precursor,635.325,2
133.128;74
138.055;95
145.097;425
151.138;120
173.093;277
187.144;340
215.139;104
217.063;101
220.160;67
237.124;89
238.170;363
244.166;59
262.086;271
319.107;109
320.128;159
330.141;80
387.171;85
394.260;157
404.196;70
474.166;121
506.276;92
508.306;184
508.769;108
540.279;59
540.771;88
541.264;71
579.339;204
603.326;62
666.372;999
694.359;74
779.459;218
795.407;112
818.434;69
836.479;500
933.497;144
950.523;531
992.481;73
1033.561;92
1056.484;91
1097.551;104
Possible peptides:
1) TAM[Oxidation]NGISANGVSK[Label:2H(4)], probability 99%
Calculated monoisotopic mass: 1268.6333 Da
Share of listed intensity explained: 77%
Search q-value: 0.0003
Organism: Homo sapiens
Neutral mass: 1268.635 Da
Order taken from the database: T1-A2, G10-V11
Ion assignments: y7 (666.37); y10 (950.52); y9 (836.48); a2 (145.10); y2 (238.17); b2 (173.09); int M[Oxidation]N (262.09); y8 (779.46); y6 (579.34); y5 (508.31); b3 (320.13); y4 (394.26); y10-17 (933.50); b5-17 (474.17); y1 (151.14); int M[Oxidation]NG (319.11); y11 (1097.55); y11-64 (1033.56); y11-17^2 (540.77); int SANG (330.14); y1-18 (133.13); y2-18 (220.16); prec-64^2 (603.33); y11-18^2 (540.28)

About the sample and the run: The biological material was derived from Homo sapiens. Protein digestion was performed with trypsin. Fragment spectra were generated by HCD and measured on Q Exactive Plus.